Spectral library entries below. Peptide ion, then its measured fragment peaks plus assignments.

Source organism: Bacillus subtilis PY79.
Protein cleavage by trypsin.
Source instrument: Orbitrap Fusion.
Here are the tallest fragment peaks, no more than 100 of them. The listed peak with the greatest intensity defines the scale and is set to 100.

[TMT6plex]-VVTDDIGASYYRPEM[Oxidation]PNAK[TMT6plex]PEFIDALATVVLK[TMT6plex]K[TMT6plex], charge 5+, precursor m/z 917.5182
112.076 1
136.076 4 Imm-Y
138.092 2
159.134 2
176.160 4
179.118 2
188.160 4
199.108 2
201.124 2
227.103 6
230.171 40 whole tag
248.182 4
259.268 100
300.157 2 internal IDA
301.245 9 a1
303.146 1
313.245 2
315.266 2
329.240 14 b1
374.172 6 internal PEF
376.277 12 y1
428.309 8 b2
529.356 3 b3
575.410 3
590.773 2
602.285 4 internal PEFID
638.391 2
644.385 9 b4
673.321 2 internal PEFIDA
688.495 2
689.493 4
733.536 12 y2
759.411 25 b5
787.566 2
788.560 4
839.529 2
846.621 20 y3
872.493 4 b6
929.517 7 b7
945.689 21 y4
949.530 3
988.678 3
1000.555 3 b8
1024.615 4
1044.757 11 y5
1059.590 4 a9
1059.718 3
1087.593 5 b9
1091.868 2
1125.934 3
1145.805 14 y6
1159.611 2
1161.673 3
1167.111 3
1216.841 15 y7
1243.833 3
1308.819 3
1329.928 5 y8
1400.968 9 y9
1515.980 6 y10
1569.815 7 b12
1709.904 5
1767.920 13 a14
1795.911 7 b14
1878.946 3 b15-CH4SO
2002.239 8 y14
2035.264 2
2090.039 6 b17-CH4SO
2161.100 5
2178.106 11
2283.422 5
2360.206 9
2393.482 4
2475.248 3
2490.351 9
2505.556 5
2518.334 25 b19-CH4SO
2582.342 7 b19
2716.435 5
2744.440 10 b21-CH4SO
2752.691 3
2811.741 5
2890.495 6
2950.763 4 y21-CH4SO
2950.838 6
2962.490 4
3059.907 7
3119.616 35 b24-CH4SO
3171.969 6
3183.610 10 b24
3190.653 14 b25-CH4SO
3196.974 9
3304.735 6
3309.054 8
3457.815 6
3531.194 4
3761.170 8 y28-CH4SO
4204.309 5
4361.441 38
4519.573 62
Conf.: 0.99

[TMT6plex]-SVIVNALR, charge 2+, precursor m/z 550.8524
158.093 3 y1-NH3
175.119 16 y1
176.160 2
188.160 2
214.119 2
230.171 12 whole tag
240.135 1
259.263 54
271.177 3 y2-NH3
285.157 2 internal VNA
288.204 1 y2
299.172 1 internal NAL
311.219 1
314.716 1
317.203 6 b1
342.214 1 y3-NH3
349.245 2
353.220 1
359.242 2 y3
376.277 2
388.277 3 a2
416.272 11 b2
456.258 3 y4-NH3
473.285 2 y4
480.356 3
501.362 2 a3
518.335 1
518.837 12
529.357 22 b3
529.891 4
541.850 2 parent-H2O++
542.342 1 parent-NH3++
542.881 1
572.354 4 y5
576.403 1
577.399 3
628.425 16 b4
659.432 1
685.438 6 y6
714.474 2 a5
742.469 24 b5
784.507 8 y7
801.579 1
813.506 18 b6
871.539 10
878.540 8
900.642 4
907.541 2
924.566 2
925.554 8
926.625 1
927.618 1
942.571 59
944.658 2
971.571 1
1037.670 2
1100.702 100 parent
Conf.: 0.99

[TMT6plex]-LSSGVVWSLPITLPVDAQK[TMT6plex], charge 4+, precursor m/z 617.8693
120.081 3
123.042 3
123.081 3
125.108 3
159.077 3
159.092 36 Imm-W
169.134 12 internal PV-CO
176.160 3
181.084 4
183.150 27 internal LP-CO
187.087 3
187.145 2 internal IT-CO
195.100 3
197.129 6 internal PV
207.187 2
211.145 20 internal LP
215.140 4 internal IT
219.136 4
220.134 6
230.171 27 whole tag
243.667 3
248.182 25
253.142 4
255.121 3
256.109 3
259.275 67
268.167 5
276.197 13
294.183 34 internal PIT-H2O
307.154 4
311.184 3
312.157 15 internal PVD
312.193 30 internal PIT
315.261 2 a1
329.240 2
343.256 8 b1
376.278 49 y1
379.272 4
383.195 3 internal PVDA
397.283 4
407.267 9
412.240 2
425.278 8 internal LPIT
430.289 5 b2
433.299 7
444.268 5
476.289 2
477.245 3
486.278 3
487.311 15 y2-NH3
504.337 34 y2
507.313 3
517.321 6 b3
536.340 3
544.009 7
544.322 2
546.347 2 a4
555.409 2
558.349 2 y3-NH3
571.343 10
574.343 33 b4
575.374 32 y3
593.329 2
620.409 2
645.417 26 a5
669.380 3
672.407 2
673.412 96 b5
684.428 10
685.420 6
690.402 42 y4
744.485 6 a6
748.463 5
772.480 84 b6
782.465 4
787.246 3
789.471 12 y5
829.502 2
831.504 9
839.489 3
841.503 2
848.511 3
849.515 7
859.495 2
868.513 6 y6-H2O
886.524 100 y6
894.565 6
898.523 40
916.535 5
930.566 3 a7
944.588 2
958.560 20 b7
999.606 11 y7
1027.582 37 b8-H2O
1045.592 20 b8
1076.676 5
1100.655 12 y8
1111.655 4
1140.666 11 b9-H2O
1158.677 10 b9
Conf.: 0.99